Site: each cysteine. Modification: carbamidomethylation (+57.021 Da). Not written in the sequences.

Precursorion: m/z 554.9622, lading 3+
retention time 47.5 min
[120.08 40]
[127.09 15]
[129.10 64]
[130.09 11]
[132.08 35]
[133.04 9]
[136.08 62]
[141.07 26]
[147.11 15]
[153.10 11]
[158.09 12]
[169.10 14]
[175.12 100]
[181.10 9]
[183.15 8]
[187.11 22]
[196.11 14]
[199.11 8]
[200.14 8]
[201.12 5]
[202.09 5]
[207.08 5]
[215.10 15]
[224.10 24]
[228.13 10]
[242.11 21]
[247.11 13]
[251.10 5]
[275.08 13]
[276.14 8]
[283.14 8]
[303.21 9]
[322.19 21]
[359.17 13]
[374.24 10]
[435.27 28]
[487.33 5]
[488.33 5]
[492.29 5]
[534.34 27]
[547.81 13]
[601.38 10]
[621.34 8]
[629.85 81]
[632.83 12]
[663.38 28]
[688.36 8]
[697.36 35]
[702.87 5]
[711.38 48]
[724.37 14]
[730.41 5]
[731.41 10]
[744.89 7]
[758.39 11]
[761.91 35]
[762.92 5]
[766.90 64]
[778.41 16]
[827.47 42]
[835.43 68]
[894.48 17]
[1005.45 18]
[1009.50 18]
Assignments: y1 +R (175.12) | y2 +K (303.21) | y4 +AL (487.33) | y5 +N (601.38) | y7 +PE (827.47) | y8 2+ +R (492.29) | y10 2+ +FQ (629.85) | y11 2+ +Y (711.38) | y12 2+ +T (761.91) | b1 +[Carbamyl]-P (141.07) | b2 +T (242.11) | y1-NH3 (158.09) | y3-NH3 2+ (200.14) | y9-NH3 2+ (547.81) | y10-NH3 2+ (621.34) | y11-NH3 2+ (702.87) | b2-H2O (224.10) | int FQ (276.14) | imm F (120.08) | imm Y (136.08)
Rank 1: [Carbamyl]-PTYFQRPENALKR
How sure: fairly high, 85%
Close rivals: none close
Modified residues: carbamylation on the N-terminus
Chemical formula: C74H115N23O21
Calculated monoisotopic mass: 1661.8638 Da
Mass error: +0.6 ppm
Bond coverage: 9 of 12
Taxon: Dreissena polymorpha

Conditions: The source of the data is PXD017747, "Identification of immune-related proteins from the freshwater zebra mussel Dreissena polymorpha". Species: Dreissena polymorpha. Protein digestion was performed with trypsin. Source instrument: Q Exactive HF.